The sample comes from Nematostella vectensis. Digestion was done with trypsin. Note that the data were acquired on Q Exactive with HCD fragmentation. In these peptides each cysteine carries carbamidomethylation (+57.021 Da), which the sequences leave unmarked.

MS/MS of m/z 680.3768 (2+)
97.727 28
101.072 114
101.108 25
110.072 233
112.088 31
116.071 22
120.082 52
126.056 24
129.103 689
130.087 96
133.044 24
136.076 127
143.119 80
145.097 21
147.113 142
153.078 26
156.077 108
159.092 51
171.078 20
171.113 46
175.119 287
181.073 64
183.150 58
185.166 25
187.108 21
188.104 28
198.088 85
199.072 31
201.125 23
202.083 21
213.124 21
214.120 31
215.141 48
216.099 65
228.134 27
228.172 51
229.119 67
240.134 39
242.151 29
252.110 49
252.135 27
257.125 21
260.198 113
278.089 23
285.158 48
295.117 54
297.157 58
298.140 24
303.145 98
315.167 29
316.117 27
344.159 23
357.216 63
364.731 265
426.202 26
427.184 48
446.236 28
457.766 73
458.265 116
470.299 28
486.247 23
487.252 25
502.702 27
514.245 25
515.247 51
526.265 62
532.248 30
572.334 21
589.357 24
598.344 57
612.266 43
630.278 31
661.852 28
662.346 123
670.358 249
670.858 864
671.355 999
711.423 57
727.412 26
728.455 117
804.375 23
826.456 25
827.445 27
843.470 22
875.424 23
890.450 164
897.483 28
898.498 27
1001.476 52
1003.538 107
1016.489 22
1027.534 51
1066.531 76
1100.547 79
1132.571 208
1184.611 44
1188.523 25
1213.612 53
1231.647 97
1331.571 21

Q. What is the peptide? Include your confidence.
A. KVEIGEDETVLK
Probability correct: 99%

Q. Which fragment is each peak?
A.
129.103	y1-H2O
1132.571	y10
890.450	y8
147.113	y1
260.198	y2
1003.538	y9
1231.647	y11
130.087	y1-NH3
1100.547	b10
357.216	b3
1001.476	b9
228.172	b2
470.299	b4
101.108	a1
589.357	y5
572.334	y5-NH3

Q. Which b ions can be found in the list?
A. b2, b3, b4, b9 and b10.

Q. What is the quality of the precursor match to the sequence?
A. The deviation from the calculated m/z of 680.3719 is +7.2 ppm.